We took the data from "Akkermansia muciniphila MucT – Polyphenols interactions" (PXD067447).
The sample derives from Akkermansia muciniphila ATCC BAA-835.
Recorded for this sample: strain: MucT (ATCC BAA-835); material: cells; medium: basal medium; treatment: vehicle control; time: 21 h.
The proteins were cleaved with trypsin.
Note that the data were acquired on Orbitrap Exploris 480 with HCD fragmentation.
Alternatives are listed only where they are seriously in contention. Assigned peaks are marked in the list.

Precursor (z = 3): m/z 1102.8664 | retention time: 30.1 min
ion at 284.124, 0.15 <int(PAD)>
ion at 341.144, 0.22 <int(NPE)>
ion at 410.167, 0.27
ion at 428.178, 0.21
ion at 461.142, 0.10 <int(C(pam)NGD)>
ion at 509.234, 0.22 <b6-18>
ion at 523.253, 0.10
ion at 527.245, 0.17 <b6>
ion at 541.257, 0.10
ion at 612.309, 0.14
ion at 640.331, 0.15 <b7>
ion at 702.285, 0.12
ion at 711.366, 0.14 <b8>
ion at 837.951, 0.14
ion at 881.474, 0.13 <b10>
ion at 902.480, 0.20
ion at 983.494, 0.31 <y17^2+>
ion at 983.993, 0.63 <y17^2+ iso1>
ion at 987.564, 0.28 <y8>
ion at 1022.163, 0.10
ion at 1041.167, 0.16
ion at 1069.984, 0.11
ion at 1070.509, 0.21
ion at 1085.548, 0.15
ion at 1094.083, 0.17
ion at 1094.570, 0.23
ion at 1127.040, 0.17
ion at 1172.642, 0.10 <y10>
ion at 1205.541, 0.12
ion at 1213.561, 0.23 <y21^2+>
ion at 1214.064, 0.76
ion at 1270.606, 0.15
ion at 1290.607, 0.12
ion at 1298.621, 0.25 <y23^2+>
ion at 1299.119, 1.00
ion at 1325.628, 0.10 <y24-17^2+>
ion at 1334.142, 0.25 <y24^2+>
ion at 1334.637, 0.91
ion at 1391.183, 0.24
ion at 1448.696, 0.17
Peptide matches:
  VSGPADIAGIC(pam)NGDPTDFTTMANPENKKIMK, 35%